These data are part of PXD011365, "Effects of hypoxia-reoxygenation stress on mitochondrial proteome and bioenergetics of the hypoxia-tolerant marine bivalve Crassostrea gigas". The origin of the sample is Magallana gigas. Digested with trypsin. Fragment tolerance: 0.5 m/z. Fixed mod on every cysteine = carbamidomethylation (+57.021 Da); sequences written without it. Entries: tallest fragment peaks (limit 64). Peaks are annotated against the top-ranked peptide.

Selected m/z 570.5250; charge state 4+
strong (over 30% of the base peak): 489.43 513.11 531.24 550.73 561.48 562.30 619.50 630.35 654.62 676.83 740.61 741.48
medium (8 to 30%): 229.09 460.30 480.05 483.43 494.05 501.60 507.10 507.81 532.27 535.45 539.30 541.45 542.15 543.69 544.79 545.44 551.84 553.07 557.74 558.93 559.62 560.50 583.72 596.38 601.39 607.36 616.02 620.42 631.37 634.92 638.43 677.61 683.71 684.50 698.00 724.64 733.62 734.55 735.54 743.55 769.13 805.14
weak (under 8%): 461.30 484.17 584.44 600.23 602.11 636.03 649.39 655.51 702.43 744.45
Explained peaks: 460.30 -> y(4), 531.24 -> y(5) +A, 630.35 -> y(6) +V, 743.55 -> y(7) +L, 634.92 -> y(12)^2+, 600.23 -> y(17)^3+, 676.83 -> y(19)^3+ +DD, 539.30 -> b(5), 733.62 -> b(13)^2+, 489.43 -> b(13)^3+, 769.13 -> b(14)^2+ +A, 513.11 -> b(14)^3+, 550.73 -> b(15)^3+ +L, 702.43 -> b(20)^3+, 461.30 -> y(4) M+1, 532.27 -> y(5) M+1, 631.37 -> y(6) M+1, 744.45 -> y(7) M+1
Peptide call: NHDDGTQDKPYGHALVAGIDR
Probability correct: 99%
Molecular formula: C96H147N31O34
Precursor mass error: -0.8 ppm
Bonds covered: 10 of 20
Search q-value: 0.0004
Stretches of unproven order: N1-H2, T6-K9, P10-H13, G18-D20